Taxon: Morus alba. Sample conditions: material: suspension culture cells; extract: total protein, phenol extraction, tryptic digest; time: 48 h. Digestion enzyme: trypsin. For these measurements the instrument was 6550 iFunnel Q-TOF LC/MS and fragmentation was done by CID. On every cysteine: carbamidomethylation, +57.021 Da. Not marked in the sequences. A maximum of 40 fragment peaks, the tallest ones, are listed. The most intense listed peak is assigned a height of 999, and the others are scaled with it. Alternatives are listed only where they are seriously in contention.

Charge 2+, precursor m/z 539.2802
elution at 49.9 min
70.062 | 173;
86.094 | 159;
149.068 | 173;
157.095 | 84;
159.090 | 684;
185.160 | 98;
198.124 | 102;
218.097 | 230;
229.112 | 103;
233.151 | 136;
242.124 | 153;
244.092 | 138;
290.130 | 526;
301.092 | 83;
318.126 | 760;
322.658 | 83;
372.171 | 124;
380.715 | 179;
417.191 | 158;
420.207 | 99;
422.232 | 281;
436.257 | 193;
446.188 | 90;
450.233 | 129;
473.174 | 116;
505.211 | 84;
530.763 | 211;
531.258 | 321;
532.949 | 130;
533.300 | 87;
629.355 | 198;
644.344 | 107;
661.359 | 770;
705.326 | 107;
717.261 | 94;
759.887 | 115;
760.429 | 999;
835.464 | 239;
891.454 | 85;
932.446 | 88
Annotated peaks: 533.30 -> y5, 661.36 -> y7, 760.43 -> y8, 380.72 -> y8++, 891.45 -> y9, 318.13 -> b2, 417.19 -> b3, 644.34 -> y7-NH3, 290.13 -> a2, 530.76 -> p-NH3++, 157.10 -> internal VG, 86.09 -> L/I immonium, 159.09 -> W immonium
Proposed sequence: WMVGASIGTR [0.90]
Formula: C47H76N14O13S | Precursor mass error: +2.0 ppm | Cleavages seen: 4 of 9 | Source protein: Inosine-5'-monophosphate dehydrogenase (L484_019247, W9RD41) | Precursor neutral mass: 1076.546 Da